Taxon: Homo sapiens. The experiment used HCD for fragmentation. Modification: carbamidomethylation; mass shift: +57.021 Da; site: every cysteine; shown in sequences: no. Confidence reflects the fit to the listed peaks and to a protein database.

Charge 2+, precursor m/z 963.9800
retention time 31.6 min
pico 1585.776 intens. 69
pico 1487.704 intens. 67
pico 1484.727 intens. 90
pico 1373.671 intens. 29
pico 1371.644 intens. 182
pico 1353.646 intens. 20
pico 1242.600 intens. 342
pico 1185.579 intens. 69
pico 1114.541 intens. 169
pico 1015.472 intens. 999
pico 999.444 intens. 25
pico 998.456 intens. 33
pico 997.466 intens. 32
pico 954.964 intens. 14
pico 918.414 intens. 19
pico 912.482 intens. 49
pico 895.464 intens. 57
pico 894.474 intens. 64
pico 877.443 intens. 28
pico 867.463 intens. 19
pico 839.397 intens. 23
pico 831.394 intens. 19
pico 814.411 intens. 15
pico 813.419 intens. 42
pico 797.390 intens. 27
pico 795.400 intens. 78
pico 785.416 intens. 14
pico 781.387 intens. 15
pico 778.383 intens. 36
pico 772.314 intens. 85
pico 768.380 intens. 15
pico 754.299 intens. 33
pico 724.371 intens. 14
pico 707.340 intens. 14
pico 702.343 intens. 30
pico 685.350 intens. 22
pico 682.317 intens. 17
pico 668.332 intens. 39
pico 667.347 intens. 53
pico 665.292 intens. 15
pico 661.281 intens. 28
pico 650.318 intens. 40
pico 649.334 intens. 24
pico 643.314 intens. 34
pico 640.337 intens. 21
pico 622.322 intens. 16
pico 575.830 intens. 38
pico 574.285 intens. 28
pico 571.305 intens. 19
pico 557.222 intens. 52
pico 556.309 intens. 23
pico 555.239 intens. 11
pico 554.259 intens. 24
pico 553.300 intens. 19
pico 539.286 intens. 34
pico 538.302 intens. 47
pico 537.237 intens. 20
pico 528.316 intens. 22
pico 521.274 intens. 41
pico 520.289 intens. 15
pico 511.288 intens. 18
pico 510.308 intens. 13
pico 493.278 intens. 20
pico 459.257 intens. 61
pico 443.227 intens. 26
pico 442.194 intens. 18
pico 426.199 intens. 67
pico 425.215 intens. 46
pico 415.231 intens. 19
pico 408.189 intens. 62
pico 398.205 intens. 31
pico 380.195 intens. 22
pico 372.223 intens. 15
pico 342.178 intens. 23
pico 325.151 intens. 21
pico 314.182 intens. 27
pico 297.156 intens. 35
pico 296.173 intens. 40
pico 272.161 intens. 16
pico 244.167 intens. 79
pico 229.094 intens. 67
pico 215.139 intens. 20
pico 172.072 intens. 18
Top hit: GNGLTLEGAVPSEQDSQPK (confident, 99%)
Calculated mass: 1925.9330 Da
Matched intensity: 73%
Protein's organism: Homo sapiens
Peak identities:
b2: 172.072
LT internal: 215.139
b3: 229.094
y2: 244.167
GLT internal: 272.161
a4: 314.182
b4-NH3: 325.151
b4: 342.178
y3: 372.223
a5: 415.231
b5-H2O: 425.215
b5-NH3: 426.199
PSEQ internal: 442.194
b5: 443.227
y4: 459.257
a6: 528.316
b6-H2O: 538.302
b6-NH3: 539.286
b6: 556.309
PSEQD internal: 557.222
y5: 574.285
b7-H2O: 667.347
b7-NH3: 668.332
b7: 685.350
y6: 702.343
b8-H2O: 724.371
a9: 785.416
b9-H2O: 795.400
b9: 813.419
y7: 831.394
b10-H2O: 894.474
b10: 912.482
y8: 918.414
prec-H2O^2: 954.964
y9-H2O: 997.466
y9: 1015.472
y10: 1114.541
y11: 1185.579
y12: 1242.600
y13: 1371.644
y14: 1484.727
y15: 1585.776